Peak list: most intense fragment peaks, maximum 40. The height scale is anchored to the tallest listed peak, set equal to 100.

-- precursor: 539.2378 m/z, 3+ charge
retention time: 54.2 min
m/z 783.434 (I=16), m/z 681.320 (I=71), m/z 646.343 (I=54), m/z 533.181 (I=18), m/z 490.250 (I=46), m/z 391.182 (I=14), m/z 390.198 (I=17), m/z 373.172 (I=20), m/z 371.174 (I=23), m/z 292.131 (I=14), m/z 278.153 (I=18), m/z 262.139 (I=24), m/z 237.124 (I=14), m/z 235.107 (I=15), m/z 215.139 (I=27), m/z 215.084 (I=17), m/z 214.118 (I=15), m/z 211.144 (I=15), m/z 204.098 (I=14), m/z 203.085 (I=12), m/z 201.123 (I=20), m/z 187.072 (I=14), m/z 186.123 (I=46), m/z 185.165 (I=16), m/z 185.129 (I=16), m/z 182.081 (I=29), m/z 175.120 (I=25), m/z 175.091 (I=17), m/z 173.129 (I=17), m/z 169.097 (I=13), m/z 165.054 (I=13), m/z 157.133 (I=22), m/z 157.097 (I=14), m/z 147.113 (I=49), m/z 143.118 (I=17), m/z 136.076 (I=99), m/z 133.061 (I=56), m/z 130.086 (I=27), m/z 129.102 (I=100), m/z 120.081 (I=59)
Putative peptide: MAYEETNMGVVEDK, fairly high, 90%
Modified residues: none
Formula: C67H106N16O26S2
Calculated mass: 1614.6906 Da
Precursor error: +0.6 ppm
Matched intensity: 41%
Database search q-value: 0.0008
From protein: Aldehyde-alcohol dehydrogenase (GL50803_0093358, A8B3J7)
Protein positions: 62-75
Species: Giardia intestinalis
Explained peaks: y1-H2O+ (129.102); y1-NH3+ (130.086); imm. Y (136.076); y1+ (147.113); a2+ (175.091); b2+ (203.085); y2+ (262.139); y3-H2O+ (373.172); y3+ (391.182); y4+ (490.250); y6+ (646.343)

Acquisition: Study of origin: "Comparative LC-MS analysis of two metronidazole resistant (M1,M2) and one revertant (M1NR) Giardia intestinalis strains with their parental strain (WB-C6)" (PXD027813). Sample species: Giardia lamblia ATCC 50803. Conditions of this sample: material: trophozoite cells; medium: TYI-S-33; strain: WB-C6; genotype: parental, metronidazole sensitive. Digestion: trypsin. MS2 spectra: HCD, acquired on Q Exactive Plus.